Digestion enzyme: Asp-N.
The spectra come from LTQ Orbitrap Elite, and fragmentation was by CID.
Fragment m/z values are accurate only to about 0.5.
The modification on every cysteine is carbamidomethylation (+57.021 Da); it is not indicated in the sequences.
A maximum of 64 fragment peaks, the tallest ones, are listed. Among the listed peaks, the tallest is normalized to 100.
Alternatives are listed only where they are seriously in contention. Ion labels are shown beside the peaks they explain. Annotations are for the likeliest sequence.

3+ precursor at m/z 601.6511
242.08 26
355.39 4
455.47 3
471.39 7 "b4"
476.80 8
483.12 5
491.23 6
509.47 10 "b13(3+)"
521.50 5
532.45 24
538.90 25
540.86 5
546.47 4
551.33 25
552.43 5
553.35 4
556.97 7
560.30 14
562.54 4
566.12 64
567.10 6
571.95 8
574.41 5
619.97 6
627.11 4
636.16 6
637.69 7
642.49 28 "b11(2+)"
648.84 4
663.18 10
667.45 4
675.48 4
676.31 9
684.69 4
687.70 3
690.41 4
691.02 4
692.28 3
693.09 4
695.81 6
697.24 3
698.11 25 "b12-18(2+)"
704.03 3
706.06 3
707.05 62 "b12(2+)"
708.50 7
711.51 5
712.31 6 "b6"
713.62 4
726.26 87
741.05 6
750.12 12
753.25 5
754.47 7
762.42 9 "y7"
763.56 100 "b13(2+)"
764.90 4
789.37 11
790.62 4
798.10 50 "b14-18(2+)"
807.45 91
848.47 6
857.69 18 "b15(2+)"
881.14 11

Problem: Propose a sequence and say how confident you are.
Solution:
1. DKVQKLEAEIEELSTA, near certain, 99%

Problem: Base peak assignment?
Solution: Peak at m/z 763.56, assigned b13(2+): the first 13 residues (DKVQKLEAEIEEL), charge 2+.